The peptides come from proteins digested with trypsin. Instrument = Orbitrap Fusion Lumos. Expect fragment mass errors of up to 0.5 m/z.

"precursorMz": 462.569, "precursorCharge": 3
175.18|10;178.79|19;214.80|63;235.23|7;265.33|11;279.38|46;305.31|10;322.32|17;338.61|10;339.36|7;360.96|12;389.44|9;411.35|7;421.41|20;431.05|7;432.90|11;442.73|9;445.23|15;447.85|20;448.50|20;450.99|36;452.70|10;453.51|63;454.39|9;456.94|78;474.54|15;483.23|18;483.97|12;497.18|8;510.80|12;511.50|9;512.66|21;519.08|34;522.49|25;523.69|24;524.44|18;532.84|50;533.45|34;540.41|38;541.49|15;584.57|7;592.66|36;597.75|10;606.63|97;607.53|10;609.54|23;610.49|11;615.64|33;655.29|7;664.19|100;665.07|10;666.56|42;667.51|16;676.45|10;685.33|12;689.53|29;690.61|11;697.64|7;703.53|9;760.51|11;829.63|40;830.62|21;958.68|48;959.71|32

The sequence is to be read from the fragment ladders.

The 3+ precursor at m/z 462.569 corresponds to a neutral mass of 1384.685 Da.

The y ladder begins at 19.018 (water plus a proton) and is read from the C-terminus:
y1 175.18: +156.16 = R
y2 322.32: +147.14 = F
y3 421.41: +99.09 = V
y4 522.49: +101.08 = T
y5 609.54: +87.05 = S
y6 666.56: +57.02 = G
y7 829.63: +163.07 = Y
y8 958.68: +129.05 = E
Between the last y ion and the whole peptide (MH+): 427.01 = an unassigned stretch

Partial sequence: (427.01 Da)EYGSTVFR.

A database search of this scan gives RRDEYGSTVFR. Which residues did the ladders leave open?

427.01 = RRD (calculated 427.229)
Its calculated mass is 1384.685 Da, and the precursor gives 1384.685.

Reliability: 0.99
Explained peaks: {"y(1)": 175.18, "b(3)^2": 214.80, "b(4)^2": 279.38, "y(5)^2 or y(2)-NH3": 305.31, "y(2)": 322.32, "b(5)^2": 360.96, "b(6)^2": 389.44, "b(3)-NH3": 411.35, "y(3)": 421.41, "b(7)^2": 432.90, "parent-H2O^3": 456.94, "b(8)-H2O^2": 474.54, "y(4)": 522.49, "b(9)^2": 532.84, "b(4)-NH3": 540.41, "b(4)-NH3 isotope": 541.49, "b(10)^2": 606.63, "y(5)": 609.54, "y(5) isotope": 610.49, "y(10)^2": 615.64, "y(6)": 666.56, "y(6) isotope": 667.51, "y(7)": 829.63, "y(7) isotope": 830.62, "y(8)": 958.68, "y(8) isotope": 959.71}